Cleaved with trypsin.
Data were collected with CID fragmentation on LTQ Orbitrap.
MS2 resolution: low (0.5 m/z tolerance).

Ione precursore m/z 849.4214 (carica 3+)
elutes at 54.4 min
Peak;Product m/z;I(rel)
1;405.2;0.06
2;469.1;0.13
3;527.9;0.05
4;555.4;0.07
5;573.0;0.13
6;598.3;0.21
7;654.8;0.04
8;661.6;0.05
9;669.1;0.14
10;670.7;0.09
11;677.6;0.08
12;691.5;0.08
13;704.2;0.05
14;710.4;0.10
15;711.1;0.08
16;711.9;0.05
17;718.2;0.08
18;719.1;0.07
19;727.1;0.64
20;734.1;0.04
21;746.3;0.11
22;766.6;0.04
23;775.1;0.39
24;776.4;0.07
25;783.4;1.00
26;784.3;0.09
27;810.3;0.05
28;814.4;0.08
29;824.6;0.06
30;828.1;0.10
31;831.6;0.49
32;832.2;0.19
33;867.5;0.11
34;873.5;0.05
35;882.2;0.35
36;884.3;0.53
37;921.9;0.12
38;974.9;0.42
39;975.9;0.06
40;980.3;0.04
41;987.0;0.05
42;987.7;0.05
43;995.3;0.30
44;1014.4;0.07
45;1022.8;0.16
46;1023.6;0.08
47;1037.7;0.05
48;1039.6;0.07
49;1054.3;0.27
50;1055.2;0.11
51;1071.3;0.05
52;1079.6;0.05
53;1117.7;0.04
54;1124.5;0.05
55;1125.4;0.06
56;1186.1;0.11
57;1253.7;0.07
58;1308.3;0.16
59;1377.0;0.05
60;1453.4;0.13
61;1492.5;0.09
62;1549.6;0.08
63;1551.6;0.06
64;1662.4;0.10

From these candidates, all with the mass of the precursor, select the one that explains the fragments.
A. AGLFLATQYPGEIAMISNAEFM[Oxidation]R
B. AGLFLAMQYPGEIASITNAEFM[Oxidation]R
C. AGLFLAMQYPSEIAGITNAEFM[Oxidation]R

Candidate C: AGLFLAMQYPSEIAGITNAEFM[Oxidation]R.

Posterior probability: 99%
Interpreted peaks: y3 at 469.1 | y4 at 598.3 | y5 at 669.1 | y6 at 783.4 | y7 at 884.3 | y9 at 1054.3 | y10 at 1125.4 | y14 at 1551.6 | y14 2+ at 776.4 | y16 2+ at 921.9 | y18 2+ at 1022.8 | y19 2+ at 1079.6 | b6 at 573.0 | b7 at 704.2 | b8 at 832.2 | b9 at 995.3 | b12 at 1308.3 | b12 2+ at 654.8 | b14 at 1492.5 | b15 at 1549.6 | b15 2+ at 775.1 | b16 2+ at 831.6 | b17 2+ at 882.2 | b19 2+ at 974.9 | b20 2+ at 1039.6 | y8-NH3 at 980.3 | b8-H2O at 814.4 | b17-H2O 2+ at 873.5 | y6 M+1 at 784.3 | y9 M+1 at 1055.2